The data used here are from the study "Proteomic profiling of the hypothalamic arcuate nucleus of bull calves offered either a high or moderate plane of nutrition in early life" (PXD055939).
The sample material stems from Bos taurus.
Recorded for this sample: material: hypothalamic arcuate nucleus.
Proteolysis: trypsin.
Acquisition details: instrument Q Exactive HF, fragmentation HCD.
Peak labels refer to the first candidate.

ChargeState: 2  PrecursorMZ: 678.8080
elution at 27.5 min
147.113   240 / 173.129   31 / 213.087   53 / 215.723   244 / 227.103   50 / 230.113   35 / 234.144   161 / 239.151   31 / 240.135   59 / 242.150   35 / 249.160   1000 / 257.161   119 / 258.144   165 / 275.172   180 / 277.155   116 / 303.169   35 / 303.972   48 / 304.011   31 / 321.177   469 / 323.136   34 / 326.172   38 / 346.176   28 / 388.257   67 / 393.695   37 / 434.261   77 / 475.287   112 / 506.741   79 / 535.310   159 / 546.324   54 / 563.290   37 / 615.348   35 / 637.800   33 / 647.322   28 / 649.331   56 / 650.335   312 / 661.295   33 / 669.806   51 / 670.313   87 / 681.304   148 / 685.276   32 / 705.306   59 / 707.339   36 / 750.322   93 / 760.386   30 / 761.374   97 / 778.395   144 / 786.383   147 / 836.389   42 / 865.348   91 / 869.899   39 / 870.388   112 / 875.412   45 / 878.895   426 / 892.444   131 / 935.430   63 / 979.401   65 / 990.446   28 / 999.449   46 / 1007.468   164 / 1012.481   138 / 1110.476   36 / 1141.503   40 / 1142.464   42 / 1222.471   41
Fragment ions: 147.11 is y1, 213.09 is b2-17, 230.11 is b2, 257.16 is y2-18, 258.14 is y2-17, 275.17 is y2, 669.81 is precursor-18^2, 707.34 is y6, 836.39 is y7, 999.45 is y8, 1110.48 is y9-17
Top hit: QTQYEDLM(+15.99)GQK
Estimated confidence: 90%
Alternative assignments: none
Modifications: oxidation on M8
Molecular formula: C56H89N15O22S
Share of listed intensity explained: 15%
From protein: GRIP1 associated protein 1 (GRIPAP1, A0A3Q1N3E6)
Measured neutral mass: 1355.601 Da
Residues the ladder does not order: Q1-T2, D6-G9